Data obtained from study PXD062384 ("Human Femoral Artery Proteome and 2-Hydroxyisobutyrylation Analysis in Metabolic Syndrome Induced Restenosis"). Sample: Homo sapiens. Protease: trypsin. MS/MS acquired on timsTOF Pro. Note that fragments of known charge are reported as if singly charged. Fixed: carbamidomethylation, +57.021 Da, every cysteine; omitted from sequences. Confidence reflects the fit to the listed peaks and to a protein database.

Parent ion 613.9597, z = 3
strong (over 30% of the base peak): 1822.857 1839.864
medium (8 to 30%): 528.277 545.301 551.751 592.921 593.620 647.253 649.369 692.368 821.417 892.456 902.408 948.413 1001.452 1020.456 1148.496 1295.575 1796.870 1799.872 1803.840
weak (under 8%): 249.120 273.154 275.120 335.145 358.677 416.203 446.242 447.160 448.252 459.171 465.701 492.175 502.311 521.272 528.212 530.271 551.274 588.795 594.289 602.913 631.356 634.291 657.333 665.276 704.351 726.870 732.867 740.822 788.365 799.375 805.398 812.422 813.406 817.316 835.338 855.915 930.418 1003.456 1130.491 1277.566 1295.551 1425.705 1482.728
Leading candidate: EIFRQFADACGQALDV (uncertain, 50%)
Matched peaks:
1839.864  p
545.301  y5
1148.496  y11-H2O
948.413  y9
821.417  b6
1295.575  b11
1001.452  y10-H2O
892.456  b7
1277.566  b11-H2O
657.333  b5-NH3
855.915  y15^2+
799.375  y14^2+